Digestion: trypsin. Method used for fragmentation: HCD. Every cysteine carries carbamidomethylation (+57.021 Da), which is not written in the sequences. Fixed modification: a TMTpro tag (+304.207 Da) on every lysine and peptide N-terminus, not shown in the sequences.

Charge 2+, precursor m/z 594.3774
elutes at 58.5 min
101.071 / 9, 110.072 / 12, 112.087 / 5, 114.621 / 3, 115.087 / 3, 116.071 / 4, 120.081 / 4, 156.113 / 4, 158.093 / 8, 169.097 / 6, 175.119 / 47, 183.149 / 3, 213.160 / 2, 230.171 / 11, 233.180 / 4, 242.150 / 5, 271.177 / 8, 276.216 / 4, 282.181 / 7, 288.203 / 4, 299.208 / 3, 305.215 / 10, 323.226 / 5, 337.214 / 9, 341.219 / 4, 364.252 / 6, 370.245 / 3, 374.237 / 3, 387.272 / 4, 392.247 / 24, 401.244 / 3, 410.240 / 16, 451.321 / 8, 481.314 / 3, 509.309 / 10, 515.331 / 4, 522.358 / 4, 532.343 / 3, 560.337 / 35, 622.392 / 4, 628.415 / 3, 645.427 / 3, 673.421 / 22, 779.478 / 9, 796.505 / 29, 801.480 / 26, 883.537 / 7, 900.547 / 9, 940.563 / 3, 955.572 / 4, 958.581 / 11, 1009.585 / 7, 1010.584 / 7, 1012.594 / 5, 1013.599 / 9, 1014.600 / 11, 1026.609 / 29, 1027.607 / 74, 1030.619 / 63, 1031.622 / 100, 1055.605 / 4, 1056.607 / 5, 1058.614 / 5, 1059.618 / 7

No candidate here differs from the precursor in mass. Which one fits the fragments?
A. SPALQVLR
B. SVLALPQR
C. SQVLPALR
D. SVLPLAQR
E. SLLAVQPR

A, that is, SPALQVLR. For the b and y ions, the match counts are 11 for A, 3 for B, 5 for C, 3 for D and 3 for E.

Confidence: 0.99
Marked peaks:
175.119  y1
560.337  b3
796.505  y7
801.480  b5
392.247  b1
673.421  b4
410.240  int. PALQ
305.215  intact tag
509.309  int. PALQV
101.071  imm. Q
779.478  y7-NH3
900.547  b6
271.177  y2-NH3
158.093  y1-NH3
282.181  int. PAL
364.252  a1
112.087  imm. R-NH3
288.203  y2
515.331  y4
341.219  int. LQV
622.392  int. PALQVL
387.272  y3
645.427  a4
370.245  y3-NH3
628.415  y5
532.343  a3